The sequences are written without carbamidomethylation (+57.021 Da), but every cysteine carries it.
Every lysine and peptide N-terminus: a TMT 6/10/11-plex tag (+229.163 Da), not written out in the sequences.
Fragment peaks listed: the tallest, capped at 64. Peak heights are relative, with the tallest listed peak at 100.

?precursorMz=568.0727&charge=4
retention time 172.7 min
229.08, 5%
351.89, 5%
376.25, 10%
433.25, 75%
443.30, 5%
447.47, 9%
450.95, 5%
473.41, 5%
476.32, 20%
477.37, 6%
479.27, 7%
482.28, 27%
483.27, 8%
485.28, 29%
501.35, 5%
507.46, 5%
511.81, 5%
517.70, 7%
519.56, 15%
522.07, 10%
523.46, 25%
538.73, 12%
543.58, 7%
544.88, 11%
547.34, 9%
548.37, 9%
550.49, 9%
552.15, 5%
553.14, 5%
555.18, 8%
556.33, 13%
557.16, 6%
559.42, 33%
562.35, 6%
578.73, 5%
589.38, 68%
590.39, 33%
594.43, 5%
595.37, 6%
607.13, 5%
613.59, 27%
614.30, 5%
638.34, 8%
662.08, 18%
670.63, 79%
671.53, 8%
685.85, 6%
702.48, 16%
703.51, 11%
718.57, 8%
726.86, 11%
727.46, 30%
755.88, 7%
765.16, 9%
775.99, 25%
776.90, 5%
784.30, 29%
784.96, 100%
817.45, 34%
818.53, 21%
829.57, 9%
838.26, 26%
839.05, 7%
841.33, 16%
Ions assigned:
670.63  y12²⁺
589.38  b3
817.45  b5
590.39  b3 M+1
784.30  y14²⁺
613.59  y11²⁺
482.28  y4
838.26  b13²⁺
818.53  b5 M+1
476.32  b2
702.48  b4
519.56  y9²⁺
726.86  y13²⁺
483.27  y4 M+1
477.37  b2 M+1
595.37  y5
Top hit: VFLIDLNSTHGTFLGHIR (prob. 0.99)
Calculated monoisotopic mass: 2268.2582 Da; Precursor mass error: +1.5 ppm; Intensity explained: 40%; Cleavages seen: 9 of 17; Protein: Nuclear inhibitor of protein phosphatase 1 (PPP1R8, Q12972); Location: 83-100; Taxon: Homo sapiens; Observed mass: 2268.262 Da; Residues whose order the peaks leave open: V1-F2, S8-T9, H10-F13, G15-R18

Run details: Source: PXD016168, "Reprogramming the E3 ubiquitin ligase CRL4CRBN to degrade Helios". Species of origin: Homo sapiens. The sample: run type: fraction series; strain: Jurkat; material: cells; health: T-cell acute lymphoblastic leukemia cell line; time: 4 hours; tmt channels: vehicle (DMSO) x3, ALV1 1 µM, ALV2 1 µM; fraction: 6. Protease used: trypsin. Instrument: Orbitrap Fusion Lumos (fragmentation by CID). Fragment m/z values are accurate only to about 0.5.